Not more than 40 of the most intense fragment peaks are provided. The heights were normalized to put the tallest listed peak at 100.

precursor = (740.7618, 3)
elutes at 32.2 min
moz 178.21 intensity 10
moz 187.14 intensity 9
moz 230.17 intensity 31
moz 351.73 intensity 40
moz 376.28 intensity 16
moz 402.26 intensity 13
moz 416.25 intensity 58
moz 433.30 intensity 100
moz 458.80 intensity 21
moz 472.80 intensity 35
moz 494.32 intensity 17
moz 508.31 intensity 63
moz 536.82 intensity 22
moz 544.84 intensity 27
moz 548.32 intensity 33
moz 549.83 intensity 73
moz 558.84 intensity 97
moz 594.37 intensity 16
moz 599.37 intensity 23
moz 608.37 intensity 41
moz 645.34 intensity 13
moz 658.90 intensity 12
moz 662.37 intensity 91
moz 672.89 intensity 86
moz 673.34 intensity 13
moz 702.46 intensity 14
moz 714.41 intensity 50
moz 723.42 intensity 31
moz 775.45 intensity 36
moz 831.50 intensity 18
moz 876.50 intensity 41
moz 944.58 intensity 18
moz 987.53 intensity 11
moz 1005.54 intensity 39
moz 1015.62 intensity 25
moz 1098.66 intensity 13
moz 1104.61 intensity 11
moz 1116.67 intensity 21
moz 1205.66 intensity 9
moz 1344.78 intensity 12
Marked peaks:
376.28 → y1
433.30 → y2
702.46 → b2
351.73 → b2++
831.50 → b3
416.25 → b3++
944.58 → b4
472.80 → b4++
1015.62 → b5
508.31 → b5++
1116.67 → b6
558.84 → b6++
608.37 → b7++
1344.78 → b8
672.89 → b8++
723.42 → b9++
987.53 → y7-NH3
1098.66 → b6-H2O
549.83 → b6-H2O++
599.37 → b7-H2O++
714.41 → b9-H2O++
230.17 → tag ion
Proposed sequence: (+229.16)-K(+229.16)DEIATVETINNGK(+229.16) via the M+1 peak (strong)
Modifications: a TMT 6/10/11-plex tag on the N-terminus, a TMT 6/10/11-plex tag on K1 and a TMT 6/10/11-plex tag on K14
Chemical formula: C88[13C]12H170N21[15N]3O31
Intensity explained: 67%
Observed mass: 2219.264 Da (M+1 peak)

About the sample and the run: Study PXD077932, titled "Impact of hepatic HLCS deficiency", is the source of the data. Sample source (organism): Mus musculus. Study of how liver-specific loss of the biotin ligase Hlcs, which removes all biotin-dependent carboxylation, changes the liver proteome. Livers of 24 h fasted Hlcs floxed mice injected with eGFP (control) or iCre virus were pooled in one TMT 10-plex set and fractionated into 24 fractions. Sample conditions: run type: fraction series; material: liver; genotype: Hlcs floxed; time: 24 h fasted; tmt mix: eGFP-injected control and iCre-injected Hlcs liver knockout; fraction: 1. Proteins were proteolysed with trypsin. Peptides were fragmented with HCD and the spectra were recorded on Orbitrap Fusion Lumos.